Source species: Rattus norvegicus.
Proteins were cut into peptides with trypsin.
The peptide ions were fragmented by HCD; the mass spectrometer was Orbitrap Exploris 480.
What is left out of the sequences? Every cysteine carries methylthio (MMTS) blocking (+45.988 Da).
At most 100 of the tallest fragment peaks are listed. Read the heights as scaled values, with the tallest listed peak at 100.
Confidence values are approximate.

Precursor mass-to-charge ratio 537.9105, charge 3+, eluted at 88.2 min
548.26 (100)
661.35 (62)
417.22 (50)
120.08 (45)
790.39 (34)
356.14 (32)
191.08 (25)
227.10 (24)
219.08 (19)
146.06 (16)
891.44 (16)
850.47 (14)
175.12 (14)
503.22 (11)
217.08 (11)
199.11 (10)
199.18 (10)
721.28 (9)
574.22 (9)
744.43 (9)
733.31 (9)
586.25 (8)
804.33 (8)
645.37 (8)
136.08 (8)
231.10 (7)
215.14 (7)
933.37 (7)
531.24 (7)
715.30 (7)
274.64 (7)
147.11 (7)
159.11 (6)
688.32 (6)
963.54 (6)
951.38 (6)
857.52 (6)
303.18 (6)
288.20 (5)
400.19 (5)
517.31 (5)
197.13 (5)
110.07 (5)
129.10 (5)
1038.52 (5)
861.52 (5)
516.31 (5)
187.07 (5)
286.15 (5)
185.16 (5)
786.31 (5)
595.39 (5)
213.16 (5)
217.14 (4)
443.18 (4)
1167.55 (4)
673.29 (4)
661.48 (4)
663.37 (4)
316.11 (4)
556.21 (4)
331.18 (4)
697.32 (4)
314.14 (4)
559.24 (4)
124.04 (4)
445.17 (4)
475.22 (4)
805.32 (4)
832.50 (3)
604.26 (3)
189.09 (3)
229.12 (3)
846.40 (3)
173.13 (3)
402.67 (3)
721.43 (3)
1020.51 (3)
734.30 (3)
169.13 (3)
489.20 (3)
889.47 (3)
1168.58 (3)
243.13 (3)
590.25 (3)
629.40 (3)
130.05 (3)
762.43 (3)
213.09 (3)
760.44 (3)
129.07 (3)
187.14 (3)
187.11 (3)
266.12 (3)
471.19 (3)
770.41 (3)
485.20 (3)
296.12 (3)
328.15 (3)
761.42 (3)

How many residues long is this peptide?
13 residues long.

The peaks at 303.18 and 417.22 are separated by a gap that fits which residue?
The gap comes to 114.04. The residue that fits is asparagine (N), residue mass 114.04.

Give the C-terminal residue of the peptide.
R (arginine).

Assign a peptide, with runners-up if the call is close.
MSPEEFTEIMNQR - near certain

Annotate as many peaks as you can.
175.12: y(1) +R | 303.18: y(2) +Q | 417.22: y(3) +N | 548.26: y(4) +M | 274.64: y(4)++ | 661.35: y(5) +I | 331.18: y(5)++ | 790.39: y(6) +E | 891.44: y(7) +T | 1038.52: y(8) +F | 1167.55: y(9) +E | 697.32: y(11)++ +PE | 219.08: b(2) +MS | 445.17: b(4) +PE | 574.22: b(5) +E | 721.28: b(6) +F | 951.38: b(8) +TE | 286.15: y(2)-NH3 | 400.19: y(3)-NH3 | 531.24: y(4)-NH3 | 266.12: y(4)-NH3++ | 1020.51: y(8)-H2O | 688.32: y(11)-H2O++ | 556.21: b(5)-H2O | 804.33: b(7)-H2O | 933.37: b(8)-H2O | 191.08: a(2) | 199.11: int PE-CO | 213.09: int TE-H2O | 215.14: int EI-CO | 227.10: int PE | 231.10: int TE | 243.13: int EI | 296.12: int SPE-H2O | 314.14: int SPE | 356.14: int PEE | 443.18: int SPEE | 503.22: int PEEF | 604.26: int PEEFT | 120.08: imm F

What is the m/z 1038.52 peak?
At m/z 1038.52: y(8), corresponding to the last 8 residues (FTEIMNQR), charge 1+.

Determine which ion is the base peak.
The signal at m/z 548.26 corresponds to y(4), namely the last 4 residues (MNQR), charge 1+.